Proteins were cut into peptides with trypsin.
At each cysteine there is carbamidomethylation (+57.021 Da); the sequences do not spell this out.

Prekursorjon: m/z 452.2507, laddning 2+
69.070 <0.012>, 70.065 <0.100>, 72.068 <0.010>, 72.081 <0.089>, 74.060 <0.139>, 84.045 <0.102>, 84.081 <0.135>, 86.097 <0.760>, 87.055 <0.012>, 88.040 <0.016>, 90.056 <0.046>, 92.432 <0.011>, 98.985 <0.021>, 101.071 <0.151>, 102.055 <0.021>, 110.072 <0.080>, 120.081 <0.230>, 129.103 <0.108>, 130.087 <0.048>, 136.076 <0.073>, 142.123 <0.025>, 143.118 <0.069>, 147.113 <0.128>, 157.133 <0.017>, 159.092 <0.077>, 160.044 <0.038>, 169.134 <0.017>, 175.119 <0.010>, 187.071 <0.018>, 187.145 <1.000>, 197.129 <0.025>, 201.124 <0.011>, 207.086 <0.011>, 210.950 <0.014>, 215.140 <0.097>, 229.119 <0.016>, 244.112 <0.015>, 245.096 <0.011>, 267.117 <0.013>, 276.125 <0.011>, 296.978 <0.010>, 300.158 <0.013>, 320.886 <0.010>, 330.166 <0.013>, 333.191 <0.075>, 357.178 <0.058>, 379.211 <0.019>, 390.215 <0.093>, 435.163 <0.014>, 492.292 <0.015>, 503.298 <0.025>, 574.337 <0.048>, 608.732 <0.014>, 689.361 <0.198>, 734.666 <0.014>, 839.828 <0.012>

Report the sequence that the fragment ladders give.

Precursor m/z 452.2507 at 2+ works out to 902.487 Da neutral mass.

y ladder as read from the C-terminus, with water plus a proton (19.018) as the base:
y1 147.113: +128.095 = K
y2 333.191: +186.078 = W
y3 390.215: +57.024 = G
y4 503.298: +113.083 = L/I
y5 574.337: +71.039 = A
y6 689.361: +115.024 = D
Last y -> MH+ (whole peptide): 214.13 = tentatively L/I + T, order unknown

b ladder, starting at 1.007 for a proton, read from the N-terminus:
b2 215.140: +214.133 = tentatively L/I + T, order unknown
b3 330.166: +115.026 = D

Putting the steps together: <gap 214.133>DALGWK. This is not a full sequence. Leu and Ile weigh the same, so both are written L.

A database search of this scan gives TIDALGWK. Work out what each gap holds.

Gap 214.133 -> TI (214.132)
Calculated mass 902.486 Da; observed 902.487 Da.

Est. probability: 99%
Peaks accounted for:
a1	74.060
immonium K-NH3	84.081
immonium L/I	86.097
immonium D	88.040
y1-H2O	129.103
y1-NH3	130.087
y1	147.113
immonium W	159.092
internal DA	187.071
a2	187.145
b2-H2O	197.129
internal ID-CO	201.124
b2	215.140
internal ID	229.119
internal IDA	300.158
b3	330.166
y2	333.191
internal DALG	357.178
y3	390.215
y4	503.298
y5	574.337
y6	689.361